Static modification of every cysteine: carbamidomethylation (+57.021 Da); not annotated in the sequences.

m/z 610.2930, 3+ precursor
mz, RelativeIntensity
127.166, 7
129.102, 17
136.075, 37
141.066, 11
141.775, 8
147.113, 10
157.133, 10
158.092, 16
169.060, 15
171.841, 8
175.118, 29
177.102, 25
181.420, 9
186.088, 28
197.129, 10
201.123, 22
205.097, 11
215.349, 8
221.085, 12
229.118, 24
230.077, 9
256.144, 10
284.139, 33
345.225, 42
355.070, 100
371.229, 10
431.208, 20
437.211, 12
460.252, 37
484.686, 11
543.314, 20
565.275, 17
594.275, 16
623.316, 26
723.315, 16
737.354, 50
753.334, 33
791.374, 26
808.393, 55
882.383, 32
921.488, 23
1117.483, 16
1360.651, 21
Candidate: ANPWFYEIANYDIGR
Reliability: 99%
Other possibilities: none found
Chemical formula: C86H117N21O24
Theoretical neutral mass: 1827.8580 Da
Error: -0.5 ppm
Intensity explained: 57%
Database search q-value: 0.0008
Protein: Cytidylate kinase (HMP0721_0230, E6MDZ7)
Location: 64-78
Measured neutral mass: 1827.857 Da
Order not shown by the fragments: A1-N2, P3-W4, F5-E7, I13-G14
Labelled peaks: 136.075 (imm Y); 158.092 (a2); 169.060 (b2-NH3); 175.118 (y1); 186.088 (b2); 201.123 (DI-CO internal); 229.118 (DI internal); 256.144 (PW-CO internal); 284.139 (PW internal); 345.225 (y3); 431.208 (PWF internal); 460.252 (y4); 594.275 (PWFY internal); 623.316 (y5); 723.315 (PWFYE internal); 737.354 (y6); 791.374 (y7-NH3); 808.393 (y7); 921.488 (y8); 1360.651 (y11)

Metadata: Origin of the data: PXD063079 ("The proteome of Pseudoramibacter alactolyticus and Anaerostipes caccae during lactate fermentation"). The study covers Anaerostipes caccae and Pseudoramibacter alactolyticus. Protein digestion was performed with trypsin. Instrument and fragmentation method: Q Exactive, HCD.